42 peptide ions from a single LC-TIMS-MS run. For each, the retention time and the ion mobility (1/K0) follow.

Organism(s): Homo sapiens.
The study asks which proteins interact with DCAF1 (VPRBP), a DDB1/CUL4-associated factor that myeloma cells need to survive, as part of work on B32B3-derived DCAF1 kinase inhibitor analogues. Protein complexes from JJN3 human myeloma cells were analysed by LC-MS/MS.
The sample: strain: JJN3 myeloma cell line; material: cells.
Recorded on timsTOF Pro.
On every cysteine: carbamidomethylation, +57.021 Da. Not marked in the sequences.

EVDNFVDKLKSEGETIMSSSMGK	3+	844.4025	100.1	0.965
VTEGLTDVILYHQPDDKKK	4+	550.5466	63.2	0.792
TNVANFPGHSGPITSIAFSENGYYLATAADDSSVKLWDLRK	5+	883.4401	102.9	1.008
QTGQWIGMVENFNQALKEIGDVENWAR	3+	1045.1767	116.7	1.057
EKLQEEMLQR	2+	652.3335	45.4	0.935
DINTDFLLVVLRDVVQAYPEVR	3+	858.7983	118.9	1.058
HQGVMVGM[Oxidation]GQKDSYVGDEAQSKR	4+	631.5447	38.6	0.906
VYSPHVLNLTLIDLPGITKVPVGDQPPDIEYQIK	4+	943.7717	107.2	1.003
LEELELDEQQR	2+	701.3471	60.5	0.940
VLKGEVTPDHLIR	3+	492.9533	50.7	0.811
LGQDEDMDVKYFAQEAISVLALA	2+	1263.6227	118.9	1.364
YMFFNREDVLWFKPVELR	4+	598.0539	102.8	0.894
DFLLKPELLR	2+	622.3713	89.0	0.965
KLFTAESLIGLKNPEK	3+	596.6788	73.8	0.880
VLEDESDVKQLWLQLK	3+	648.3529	94.2	0.879
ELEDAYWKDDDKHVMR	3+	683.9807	54.2	0.883
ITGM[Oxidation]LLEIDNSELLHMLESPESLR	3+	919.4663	110.2	0.973
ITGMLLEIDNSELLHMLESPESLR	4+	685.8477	108.7	0.898
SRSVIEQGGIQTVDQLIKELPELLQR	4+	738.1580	112.3	0.961
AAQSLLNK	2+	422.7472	34.5	0.754
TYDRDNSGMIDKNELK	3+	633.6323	43.2	0.877
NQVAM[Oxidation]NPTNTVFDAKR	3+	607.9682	49.5	0.853
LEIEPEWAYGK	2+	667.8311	81.9	0.920
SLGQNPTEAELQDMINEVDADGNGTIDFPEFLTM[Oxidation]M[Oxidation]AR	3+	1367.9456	115.6	1.185
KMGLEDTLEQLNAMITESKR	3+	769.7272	101.5	0.984
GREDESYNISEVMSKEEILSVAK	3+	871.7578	89.0	0.984
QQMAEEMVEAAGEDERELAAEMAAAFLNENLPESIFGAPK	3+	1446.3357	118.8	1.258
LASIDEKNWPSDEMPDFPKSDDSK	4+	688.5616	82.4	0.921
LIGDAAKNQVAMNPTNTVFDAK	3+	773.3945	76.5	0.924
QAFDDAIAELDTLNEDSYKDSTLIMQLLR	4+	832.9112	118.5	1.046
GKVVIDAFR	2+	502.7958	49.2	0.840
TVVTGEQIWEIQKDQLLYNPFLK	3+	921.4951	106.7	1.093
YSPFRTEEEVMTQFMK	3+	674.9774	97.8	0.867
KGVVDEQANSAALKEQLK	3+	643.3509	48.9	0.903
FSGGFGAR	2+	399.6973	39.7	0.728
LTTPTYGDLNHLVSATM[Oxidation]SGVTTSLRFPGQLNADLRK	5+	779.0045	112.3	1.014
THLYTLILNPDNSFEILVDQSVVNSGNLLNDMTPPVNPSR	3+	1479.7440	117.0	1.253
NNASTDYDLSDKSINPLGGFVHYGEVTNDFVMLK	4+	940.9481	105.2	0.957
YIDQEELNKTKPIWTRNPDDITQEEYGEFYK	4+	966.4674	88.7	0.961
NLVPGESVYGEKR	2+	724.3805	49.2	0.993
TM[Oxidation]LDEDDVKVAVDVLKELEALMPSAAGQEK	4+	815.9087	117.6	1.018
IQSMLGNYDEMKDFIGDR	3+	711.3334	93.8	0.907